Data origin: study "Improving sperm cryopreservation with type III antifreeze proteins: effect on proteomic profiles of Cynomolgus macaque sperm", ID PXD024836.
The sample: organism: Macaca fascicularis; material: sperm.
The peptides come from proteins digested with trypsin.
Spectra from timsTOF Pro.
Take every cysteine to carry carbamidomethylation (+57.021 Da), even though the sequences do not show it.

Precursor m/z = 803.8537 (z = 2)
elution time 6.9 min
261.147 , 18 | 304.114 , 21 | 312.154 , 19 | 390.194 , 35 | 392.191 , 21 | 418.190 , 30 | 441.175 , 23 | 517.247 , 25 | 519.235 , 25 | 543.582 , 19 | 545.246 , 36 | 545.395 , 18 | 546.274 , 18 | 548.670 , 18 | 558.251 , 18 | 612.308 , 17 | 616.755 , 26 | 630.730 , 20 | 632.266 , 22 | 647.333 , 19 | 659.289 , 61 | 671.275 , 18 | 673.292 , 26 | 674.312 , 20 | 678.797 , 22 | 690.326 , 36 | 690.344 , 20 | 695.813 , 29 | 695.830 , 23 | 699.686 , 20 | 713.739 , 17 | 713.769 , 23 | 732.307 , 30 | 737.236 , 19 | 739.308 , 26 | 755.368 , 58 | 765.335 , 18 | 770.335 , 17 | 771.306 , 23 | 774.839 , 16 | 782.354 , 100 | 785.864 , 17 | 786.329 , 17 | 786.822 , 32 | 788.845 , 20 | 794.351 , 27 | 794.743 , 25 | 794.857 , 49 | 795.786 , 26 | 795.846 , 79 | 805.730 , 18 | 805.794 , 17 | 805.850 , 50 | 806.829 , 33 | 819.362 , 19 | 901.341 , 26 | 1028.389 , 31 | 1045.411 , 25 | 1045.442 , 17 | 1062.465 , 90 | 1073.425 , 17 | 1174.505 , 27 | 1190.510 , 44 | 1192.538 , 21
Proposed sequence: TDSLQNEEK[Carbamyl]EENK
Estimated probability: 0.90
Molecular formula: C63H103N19O30
Calculated monoisotopic mass: 1605.7118 Da
Mass error: -11.8 ppm
Share of listed intensity explained: 27%
Backbone bonds with an ion: 9 of 12
Observed mass: 1605.693 Da
What each peak is: 304.114 = b3; 390.194 = y3; 519.235 = y4; 545.246 = b5; 659.289 = b6; 690.344 = y5; 695.830 = y11++; 770.335 = b7-H2O; 771.306 = b7-NH3; 794.857 = precursor-H2O++; 819.362 = y6; 1045.442 = y8-NH3; 1062.465 = y8; 1190.510 = y9